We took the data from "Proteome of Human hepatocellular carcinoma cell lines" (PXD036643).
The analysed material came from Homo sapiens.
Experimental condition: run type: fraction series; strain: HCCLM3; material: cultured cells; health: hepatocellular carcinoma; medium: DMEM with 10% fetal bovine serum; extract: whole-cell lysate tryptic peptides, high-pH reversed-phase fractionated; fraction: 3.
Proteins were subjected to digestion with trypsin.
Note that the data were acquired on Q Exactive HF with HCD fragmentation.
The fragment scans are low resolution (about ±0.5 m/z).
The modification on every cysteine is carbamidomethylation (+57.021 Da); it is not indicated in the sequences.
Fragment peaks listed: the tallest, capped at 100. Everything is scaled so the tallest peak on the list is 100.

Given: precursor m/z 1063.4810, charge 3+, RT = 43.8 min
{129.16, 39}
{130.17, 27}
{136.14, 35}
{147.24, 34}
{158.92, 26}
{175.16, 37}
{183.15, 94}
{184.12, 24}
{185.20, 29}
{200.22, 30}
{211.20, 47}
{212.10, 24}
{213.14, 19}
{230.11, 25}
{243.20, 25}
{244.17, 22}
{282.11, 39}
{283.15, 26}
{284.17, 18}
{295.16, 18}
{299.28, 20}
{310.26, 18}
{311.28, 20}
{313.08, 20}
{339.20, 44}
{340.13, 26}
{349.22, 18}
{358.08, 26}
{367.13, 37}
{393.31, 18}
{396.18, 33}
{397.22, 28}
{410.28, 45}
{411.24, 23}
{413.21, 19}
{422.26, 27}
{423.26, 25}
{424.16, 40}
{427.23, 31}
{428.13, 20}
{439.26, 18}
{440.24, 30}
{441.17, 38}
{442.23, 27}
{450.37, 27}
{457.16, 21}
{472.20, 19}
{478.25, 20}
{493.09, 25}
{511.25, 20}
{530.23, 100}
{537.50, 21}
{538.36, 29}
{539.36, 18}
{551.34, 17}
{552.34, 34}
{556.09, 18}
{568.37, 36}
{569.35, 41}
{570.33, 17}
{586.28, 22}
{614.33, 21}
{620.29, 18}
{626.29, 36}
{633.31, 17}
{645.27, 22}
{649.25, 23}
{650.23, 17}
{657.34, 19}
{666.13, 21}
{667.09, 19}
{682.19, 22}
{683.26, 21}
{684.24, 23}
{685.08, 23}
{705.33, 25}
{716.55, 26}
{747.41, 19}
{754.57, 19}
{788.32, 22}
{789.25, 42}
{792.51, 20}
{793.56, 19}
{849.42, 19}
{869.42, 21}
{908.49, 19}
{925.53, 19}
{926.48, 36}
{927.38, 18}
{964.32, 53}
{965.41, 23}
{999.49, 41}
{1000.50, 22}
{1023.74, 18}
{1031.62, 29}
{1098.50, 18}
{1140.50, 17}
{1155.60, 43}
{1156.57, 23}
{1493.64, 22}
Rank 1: QTNNQNWGSQPIAQQPLQGGDHSGN[+0.9840]YGYK (0.90)
Elemental formula: C136H198N42O48
Monoisotopic mass: 3187.4344 Da
Error: -4.1 ppm
Share of listed intensity explained: 29%
Cleavages seen: 12 of 28
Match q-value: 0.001
Protein's organism: Homo sapiens
Stretches of unproven order: Q1-T2, N3-Q5, N6-Q15, P16-Q18, G20-D21, S23-G24
Fragment ions: 129.16 = y1-18, 136.14 = imm. Y, 147.24 = y1, 158.92 = imm. W, 230.11 = b2, 310.26 = y2, 349.22 = y3-18, 367.13 = y3, 440.24 = b4-18, 441.17 = b4-17, 530.23 = y4, 568.37 = b5-18, 586.28 = b5, 645.27 = y5, 684.24 = y6-18, 747.41 = y14^2, 789.25 = y7, 869.42 = b7-17, 908.49 = y8-18, 926.48 = y8, 927.38 = y8+i, 1098.50 = y10, 1140.50 = b10-18, 1155.60 = y11, 1156.57 = y11+i, 1493.64 = y14